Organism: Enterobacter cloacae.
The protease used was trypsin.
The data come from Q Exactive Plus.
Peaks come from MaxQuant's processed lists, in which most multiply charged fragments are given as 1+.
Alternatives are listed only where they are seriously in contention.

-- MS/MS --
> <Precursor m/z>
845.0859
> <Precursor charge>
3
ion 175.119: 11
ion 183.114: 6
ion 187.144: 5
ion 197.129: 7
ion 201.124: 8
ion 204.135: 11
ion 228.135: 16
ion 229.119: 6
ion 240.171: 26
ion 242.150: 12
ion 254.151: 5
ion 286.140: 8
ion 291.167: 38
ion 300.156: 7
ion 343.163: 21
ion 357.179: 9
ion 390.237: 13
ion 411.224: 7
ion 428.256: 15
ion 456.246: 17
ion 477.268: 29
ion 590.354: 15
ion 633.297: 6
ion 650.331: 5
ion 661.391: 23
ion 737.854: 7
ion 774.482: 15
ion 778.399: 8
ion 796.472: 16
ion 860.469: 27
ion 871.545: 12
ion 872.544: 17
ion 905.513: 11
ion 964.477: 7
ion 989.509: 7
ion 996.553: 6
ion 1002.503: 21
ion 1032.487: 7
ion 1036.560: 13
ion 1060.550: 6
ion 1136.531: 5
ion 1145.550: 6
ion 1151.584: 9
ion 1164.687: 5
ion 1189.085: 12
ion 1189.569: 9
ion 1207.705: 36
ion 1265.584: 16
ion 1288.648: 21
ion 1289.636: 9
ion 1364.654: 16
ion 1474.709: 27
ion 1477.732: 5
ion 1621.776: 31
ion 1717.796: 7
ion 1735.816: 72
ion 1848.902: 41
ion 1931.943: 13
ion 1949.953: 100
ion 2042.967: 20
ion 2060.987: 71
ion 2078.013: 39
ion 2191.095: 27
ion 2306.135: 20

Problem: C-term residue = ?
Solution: K = lysine.

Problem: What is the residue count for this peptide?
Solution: 24 residues.

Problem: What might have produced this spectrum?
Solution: GVADLQTINFGEHDMMLALSVSGK
Est. probability: 99%

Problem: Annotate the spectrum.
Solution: 183.114 (int(LS-H2O)), 201.124 (int(LS)), 204.135 (y2), 228.135 (b3), 229.119 (int(DL)), 242.150 (int(LQ)), 286.140 (int(VAD)), 291.167 (y3), 300.156 (int(ADL)), 343.163 (b4), 357.179 (int(DLQ)), 390.237 (y4), 456.246 (b5), 477.268 (y5), 590.354 (y6), 661.391 (y7), 737.854 (y14^2+), 774.482 (y8), 905.513 (y9), 1036.560 (y10), 1151.584 (y11), 1189.085 (y22^2+), 1288.648 (y12), 1364.654 (b13-H2O), 1474.709 (y14), 1621.776 (y15), 1717.796 (y16-H2O), 1735.816 (y16), 1848.902 (y17), 1931.943 (y18-H2O), 1949.953 (y18), 2060.987 (y19-NH3), 2078.013 (y19), 2191.095 (y20), 2306.135 (y21)

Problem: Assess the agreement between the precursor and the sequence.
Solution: Calculated m/z: 845.0857; error: +0.2 ppm.

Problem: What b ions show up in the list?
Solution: b3, b4 and b5.

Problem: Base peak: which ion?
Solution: The ion at m/z 1949.953 is y18, corresponding to the last 18 residues (TINFGEHDMMLALSVSGK), charge 1+.